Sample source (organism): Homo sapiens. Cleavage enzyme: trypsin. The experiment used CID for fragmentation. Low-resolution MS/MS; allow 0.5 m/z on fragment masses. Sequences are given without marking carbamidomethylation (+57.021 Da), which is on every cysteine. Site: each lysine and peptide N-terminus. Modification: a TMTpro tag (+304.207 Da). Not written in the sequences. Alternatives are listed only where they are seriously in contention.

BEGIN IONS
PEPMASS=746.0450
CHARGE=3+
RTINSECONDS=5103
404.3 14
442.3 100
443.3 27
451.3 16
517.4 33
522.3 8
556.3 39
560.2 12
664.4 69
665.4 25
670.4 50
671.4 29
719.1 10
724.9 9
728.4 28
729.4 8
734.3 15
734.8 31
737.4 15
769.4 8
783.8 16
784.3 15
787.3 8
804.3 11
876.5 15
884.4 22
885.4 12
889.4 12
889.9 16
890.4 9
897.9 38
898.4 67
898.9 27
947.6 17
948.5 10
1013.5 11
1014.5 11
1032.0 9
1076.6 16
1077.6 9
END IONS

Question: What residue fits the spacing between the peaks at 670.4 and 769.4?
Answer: The peaks are 99.0 apart, matching valine (V) with residue mass 99.1.

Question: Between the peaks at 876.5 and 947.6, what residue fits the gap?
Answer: With a residue mass of 71.0, alanine (A) matches the gap of 71.1.

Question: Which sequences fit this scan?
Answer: VIFPDAEM(ox)EDVNNPGLR (99%)

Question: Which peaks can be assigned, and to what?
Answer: b1 = 404.3, y4 = 442.3, y4 13C = 443.3, b2 = 517.4, y5 = 556.3, b3 = 664.4, b3 13C = 665.4, y6 = 670.4, y6 13C = 671.4, b10 2+ = 734.8, y7 = 769.4, b11 2+ = 783.8, y14 2+ = 787.3, b5 = 876.5, y8 = 884.4, y8 13C = 885.4, b13 2+ = 898.4, b6 = 947.6, b6 13C = 948.5, y9 = 1013.5, b16 2+ = 1032.0, b7 = 1076.6, b7 13C = 1077.6